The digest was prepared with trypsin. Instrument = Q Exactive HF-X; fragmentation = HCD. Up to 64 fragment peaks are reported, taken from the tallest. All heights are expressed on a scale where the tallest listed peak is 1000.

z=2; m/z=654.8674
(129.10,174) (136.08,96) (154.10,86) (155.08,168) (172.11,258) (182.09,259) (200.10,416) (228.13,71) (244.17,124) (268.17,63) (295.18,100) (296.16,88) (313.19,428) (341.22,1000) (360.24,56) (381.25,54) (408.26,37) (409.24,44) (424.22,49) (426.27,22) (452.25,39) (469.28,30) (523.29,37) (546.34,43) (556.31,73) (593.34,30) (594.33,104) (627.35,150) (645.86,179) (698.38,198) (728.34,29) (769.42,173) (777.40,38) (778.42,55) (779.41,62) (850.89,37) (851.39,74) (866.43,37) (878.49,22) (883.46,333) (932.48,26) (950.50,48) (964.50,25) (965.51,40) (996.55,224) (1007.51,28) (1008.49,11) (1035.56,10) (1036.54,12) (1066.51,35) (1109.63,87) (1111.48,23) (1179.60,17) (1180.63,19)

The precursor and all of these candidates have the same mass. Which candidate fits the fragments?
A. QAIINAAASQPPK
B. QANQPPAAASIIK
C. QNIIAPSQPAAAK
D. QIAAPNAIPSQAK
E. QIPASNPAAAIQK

Final answer: A, QAIINAAASQPPK. Number of matched b and y ions: 13 for A, 2 for B, 2 for C, 2 for D and 1 for E.

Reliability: 99%
Assignments: y1-18 = 129.10, a2 = 172.11, b2-18 = 182.09, b2 = 200.10, int(IN) = 228.13, y2 = 244.17, b3-18 = 295.18, b3-17 = 296.16, b3 = 313.19, y3 = 341.22, b4-18 = 408.26, b4-17 = 409.24, b4 = 426.27, y4-17 = 452.25, y4 = 469.28, b5-17 = 523.29, y5 = 556.31, b6-18 = 593.34, b6-17 = 594.33, y6 = 627.35, prec-18^2 = 645.86, y7 = 698.38, y8 = 769.42, y9-17 = 866.43, y9 = 883.46, b10-18 = 950.50, y10 = 996.55, y11 = 1109.63